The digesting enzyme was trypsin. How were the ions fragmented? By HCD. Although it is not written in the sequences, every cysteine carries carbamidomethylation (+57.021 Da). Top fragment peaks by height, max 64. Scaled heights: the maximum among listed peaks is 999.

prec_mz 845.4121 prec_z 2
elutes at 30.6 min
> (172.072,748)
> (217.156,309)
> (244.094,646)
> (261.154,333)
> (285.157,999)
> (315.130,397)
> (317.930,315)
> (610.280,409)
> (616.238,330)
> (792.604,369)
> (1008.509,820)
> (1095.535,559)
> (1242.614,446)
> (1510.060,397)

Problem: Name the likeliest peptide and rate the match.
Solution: NGLYFSPTTVGEYNK - 0.99

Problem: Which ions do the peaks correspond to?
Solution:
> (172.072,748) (b2)
> (217.156,309) (?)
> (244.094,646) (?)
> (261.154,333) (y2)
> (285.157,999) (b3)
> (315.130,397) (?)
> (317.930,315) (?)
> (610.280,409) (y5)
> (616.238,330) (?)
> (792.604,369) (?)
> (1008.509,820) (y9)
> (1095.535,559) (y10)
> (1242.614,446) (y11)
> (1510.060,397) (?)

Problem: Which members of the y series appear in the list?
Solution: y2, y5, y9, y10 and y11.

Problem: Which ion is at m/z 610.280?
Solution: It is y5 at m/z 610.280: the last 5 residues (GEYNK), charge 1+.

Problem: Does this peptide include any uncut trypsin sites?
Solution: It has none.

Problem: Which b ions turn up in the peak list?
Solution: b2 and b3.